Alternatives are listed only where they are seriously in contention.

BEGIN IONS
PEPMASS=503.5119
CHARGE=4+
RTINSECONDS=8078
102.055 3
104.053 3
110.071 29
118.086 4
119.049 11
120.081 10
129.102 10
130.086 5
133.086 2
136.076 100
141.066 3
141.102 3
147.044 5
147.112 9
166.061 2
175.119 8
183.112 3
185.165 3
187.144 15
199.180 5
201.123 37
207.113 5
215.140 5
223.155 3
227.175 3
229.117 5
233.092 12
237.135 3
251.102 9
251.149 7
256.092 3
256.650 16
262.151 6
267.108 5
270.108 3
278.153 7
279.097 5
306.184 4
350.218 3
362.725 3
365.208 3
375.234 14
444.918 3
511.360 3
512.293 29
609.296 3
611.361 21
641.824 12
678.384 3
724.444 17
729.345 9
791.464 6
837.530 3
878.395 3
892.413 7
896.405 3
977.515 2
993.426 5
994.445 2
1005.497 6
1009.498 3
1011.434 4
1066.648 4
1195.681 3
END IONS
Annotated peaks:
* 136.076 = immonium Y
* 201.123 = internal LS
* 512.293 = y4
* 110.071 = immonium H
* 611.361 = y5
* 724.444 = y6
* 256.650 = y4 2+
* 375.234 = y3
* 251.102 = a2
* 175.119 = y1
* 251.149 = internal IH
* 262.151 = y2
* 279.097 = b2
* 267.108 = internal HE
* 199.180 = internal IL-CO
* 306.184 = y5 2+
* 183.112 = internal LS-H2O
* 350.218 = internal LVH
* 444.918 = y12 3+
* 223.155 = internal IH-CO
* 237.135 = internal VH
* 102.055 = immonium E
* 1195.681 = y11
* 837.530 = y7
* 227.175 = internal IL
* 362.725 = y6 2+
Proposed peptides: {"YDGTEIHEASAILVHLSR": "99%"}
Monoisotopic mass: 2010.0171 Da | Precursor error: +0.7 ppm | Bond coverage: 10 of 17 | Precursor neutral mass: 2010.018 Da

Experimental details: The origin of the sample is Homo sapiens. Cytoplasmic protein fraction of PBMCs, tryptic digest, shotgun LC-MS/MS on a Q Exactive. Sample conditions: material: peripheral blood mononuclear cells; treatment: inflammatory stimulation plus dexamethasone; extract: cytoplasmic proteins. For these spectra the fragmentation method was HCD.